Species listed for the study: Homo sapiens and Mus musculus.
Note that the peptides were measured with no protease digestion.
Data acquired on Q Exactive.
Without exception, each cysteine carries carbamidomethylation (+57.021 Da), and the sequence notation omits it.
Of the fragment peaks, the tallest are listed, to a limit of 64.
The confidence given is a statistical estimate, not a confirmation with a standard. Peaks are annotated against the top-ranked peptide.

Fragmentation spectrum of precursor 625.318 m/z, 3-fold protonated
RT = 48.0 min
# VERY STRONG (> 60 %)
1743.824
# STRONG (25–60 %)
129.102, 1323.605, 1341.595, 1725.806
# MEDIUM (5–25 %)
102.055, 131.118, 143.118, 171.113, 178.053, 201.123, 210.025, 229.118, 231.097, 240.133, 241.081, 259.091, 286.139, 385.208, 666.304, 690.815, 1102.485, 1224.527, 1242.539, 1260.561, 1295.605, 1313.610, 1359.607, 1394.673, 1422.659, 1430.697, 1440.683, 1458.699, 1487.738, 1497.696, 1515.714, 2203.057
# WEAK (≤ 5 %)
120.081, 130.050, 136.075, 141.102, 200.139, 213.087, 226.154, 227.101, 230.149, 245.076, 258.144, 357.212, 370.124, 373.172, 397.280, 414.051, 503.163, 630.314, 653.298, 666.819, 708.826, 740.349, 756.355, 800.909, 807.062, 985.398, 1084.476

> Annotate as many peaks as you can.
102.055 [a1]; 131.118 [y1]; 143.118 [GI-CO internal]; 171.113 [GI internal]; 201.123 [TV internal]; 229.118 [ID internal]; 230.149 [KE-CO internal]; 231.097 [a2]; 240.133 [KE-H2O internal]; 241.081 [b2-H2O]; 245.076 [ED internal]; 258.144 [KE internal]; 259.091 [b2]; 286.139 [GID internal]; 357.212 [VGTV internal]; 370.124 [b3-H2O]; 373.172 [EDK internal]; 385.208 [VGID internal]; 503.163 [b4]; 985.398 [b8-H2O]; 1084.476 [b9-H2O]; 1102.485 [b9]; 1242.539 [b11-H2O]; 1260.561 [b11]; 1341.595 [b12-H2O]; 1359.607 [b12]; 1430.697 [a13]; 1440.683 [b13-H2O]; 1458.699 [b13]; 1497.696 [b14-H2O]; 1515.714 [b14]; 1725.806 [b16-H2O]; 1743.824 [b16]

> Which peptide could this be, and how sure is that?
{"EEEDKKEDVGTVVGIDL-(amid)": "99%"}

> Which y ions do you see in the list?
y1.

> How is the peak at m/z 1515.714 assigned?
Peak at m/z 1515.714, assigned b14: the first 14 residues (EEEDKKEDVGTVVG), charge 1+.